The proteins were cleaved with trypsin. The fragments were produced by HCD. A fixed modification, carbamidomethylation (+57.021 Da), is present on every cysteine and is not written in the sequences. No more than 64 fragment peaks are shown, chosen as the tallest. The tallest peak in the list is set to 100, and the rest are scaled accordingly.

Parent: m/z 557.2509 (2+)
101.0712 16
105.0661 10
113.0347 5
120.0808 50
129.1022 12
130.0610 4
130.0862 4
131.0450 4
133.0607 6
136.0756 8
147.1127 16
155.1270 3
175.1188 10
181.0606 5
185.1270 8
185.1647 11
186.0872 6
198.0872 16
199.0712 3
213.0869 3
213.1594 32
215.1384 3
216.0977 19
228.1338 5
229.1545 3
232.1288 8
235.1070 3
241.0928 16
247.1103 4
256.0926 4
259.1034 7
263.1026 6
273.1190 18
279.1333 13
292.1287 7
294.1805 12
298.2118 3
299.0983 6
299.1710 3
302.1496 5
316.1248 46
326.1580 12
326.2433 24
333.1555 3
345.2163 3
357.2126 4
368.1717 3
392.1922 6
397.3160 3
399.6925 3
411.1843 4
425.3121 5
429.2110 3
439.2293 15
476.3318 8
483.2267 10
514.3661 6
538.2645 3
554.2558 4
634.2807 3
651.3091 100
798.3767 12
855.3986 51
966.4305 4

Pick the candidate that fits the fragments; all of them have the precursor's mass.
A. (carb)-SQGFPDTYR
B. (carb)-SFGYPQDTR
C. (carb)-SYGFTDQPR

Option A: (carb)-SQGFPDTYR. Matched b and y ions per candidate: 11 for A, 2 for B and 2 for C.

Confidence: 99%
What each peak is: 101.0712 is Q immonium, 120.0808 is F immonium, 131.0450 is b1, 136.0756 is Y immonium, 175.1188 is y1, 186.0872 is QG internal, 213.0869 is PD internal, 241.0928 is b2-H2O, 259.1034 is b2, 299.0983 is b3-NH3, 302.1496 is GFP internal, 316.1248 is b3, 326.1580 is y5 2+, 333.1555 is QGF internal, 399.6925 is y6 2+, 439.2293 is y3, 483.2267 is y8-H2O 2+, 554.2558 is y4, 634.2807 is y5-NH3, 651.3091 is y5, 798.3767 is y6, 855.3986 is y7, 966.4305 is y8-NH3